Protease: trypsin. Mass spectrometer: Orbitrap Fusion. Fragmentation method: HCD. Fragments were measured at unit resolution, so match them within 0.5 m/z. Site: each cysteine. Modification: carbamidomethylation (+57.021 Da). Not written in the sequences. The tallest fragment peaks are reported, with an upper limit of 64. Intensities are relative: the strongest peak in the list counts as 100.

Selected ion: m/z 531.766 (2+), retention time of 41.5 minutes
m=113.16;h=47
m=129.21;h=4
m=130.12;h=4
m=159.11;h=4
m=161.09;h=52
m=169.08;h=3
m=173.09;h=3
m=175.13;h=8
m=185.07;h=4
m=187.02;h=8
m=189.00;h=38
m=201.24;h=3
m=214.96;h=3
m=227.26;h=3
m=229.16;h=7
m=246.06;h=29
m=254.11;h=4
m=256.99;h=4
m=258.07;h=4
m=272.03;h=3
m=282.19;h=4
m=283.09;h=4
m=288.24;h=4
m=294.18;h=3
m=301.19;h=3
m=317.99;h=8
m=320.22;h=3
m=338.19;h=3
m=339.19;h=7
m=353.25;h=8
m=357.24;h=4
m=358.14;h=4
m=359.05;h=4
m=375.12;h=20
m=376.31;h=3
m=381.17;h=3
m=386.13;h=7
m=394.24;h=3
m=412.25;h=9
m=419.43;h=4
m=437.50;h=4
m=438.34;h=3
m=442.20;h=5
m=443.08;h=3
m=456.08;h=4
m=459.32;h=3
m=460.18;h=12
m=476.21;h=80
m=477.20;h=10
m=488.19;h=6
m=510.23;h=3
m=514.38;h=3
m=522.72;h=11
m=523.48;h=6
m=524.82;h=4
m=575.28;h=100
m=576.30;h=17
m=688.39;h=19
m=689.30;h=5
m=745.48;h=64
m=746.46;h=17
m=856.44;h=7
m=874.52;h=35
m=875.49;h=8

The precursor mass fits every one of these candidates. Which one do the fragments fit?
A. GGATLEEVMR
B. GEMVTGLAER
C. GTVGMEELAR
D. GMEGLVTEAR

Chosen: D (GMEGLVTEAR). Matches (b and y ions) = 1 for A, 9 for B, 8 for C and 13 for D.

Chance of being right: 0.99
Labelled peaks:
161.09	a2
175.13	y1
189.00	b2
229.16	y2-17
246.06	y2
317.99	b3
375.12	b4 or y3
460.18	a5
476.21	y4
477.20	y4+i
488.19	b5
522.72	precursor-18^2
575.28	y5
576.30	y5+i
688.39	y6 or b7
745.48	y7
746.46	y7+i
856.44	y8-18
874.52	y8
875.49	y8+i